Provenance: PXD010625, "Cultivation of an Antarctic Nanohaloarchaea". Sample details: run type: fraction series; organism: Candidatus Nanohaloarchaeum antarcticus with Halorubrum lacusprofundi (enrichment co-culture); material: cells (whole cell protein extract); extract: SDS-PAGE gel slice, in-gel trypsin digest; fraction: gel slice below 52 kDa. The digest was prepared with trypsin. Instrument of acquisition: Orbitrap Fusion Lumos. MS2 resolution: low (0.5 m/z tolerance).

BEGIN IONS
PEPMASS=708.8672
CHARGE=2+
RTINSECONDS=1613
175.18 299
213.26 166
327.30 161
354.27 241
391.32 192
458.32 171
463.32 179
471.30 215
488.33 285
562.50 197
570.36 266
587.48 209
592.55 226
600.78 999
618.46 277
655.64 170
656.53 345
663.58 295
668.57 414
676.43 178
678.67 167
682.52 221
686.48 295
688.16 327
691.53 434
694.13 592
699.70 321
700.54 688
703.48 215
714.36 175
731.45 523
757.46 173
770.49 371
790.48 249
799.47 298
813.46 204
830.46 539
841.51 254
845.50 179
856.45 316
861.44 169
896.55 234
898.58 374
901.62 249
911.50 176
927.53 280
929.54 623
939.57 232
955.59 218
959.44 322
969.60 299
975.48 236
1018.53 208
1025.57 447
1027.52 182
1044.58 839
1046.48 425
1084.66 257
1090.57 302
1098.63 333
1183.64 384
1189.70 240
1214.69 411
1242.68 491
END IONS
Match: SERDVVLC[+57.0215]SPVR
Conf.: 0.99
Close rivals: n/a
Modifications: carbamidomethylation on C8
Precursor mass error: +0.5 ppm
Explained intensity: 42%
Bonds covered: 9 of 11
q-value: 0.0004
Precursor neutral mass: 1415.720 Da
Explained peaks: 175.18 (y1), 354.27 (y3-17), 458.32 (y4), 471.30 (b4-17), 488.33 (b4), 570.36 (b5-17), 600.78 (y10^2+), 618.46 (y5), 686.48 (b6), 699.70 (precursor-18^2+), 714.36 (y6-17), 731.45 (y6), 799.47 (b7), 813.46 (y7-17), 830.46 (y7), 911.50 (y8-18), 929.54 (y8), 959.44 (b8), 1018.53 (a9), 1027.52 (y9-17), 1044.58 (y9), 1046.48 (b9), 1242.68 (b11)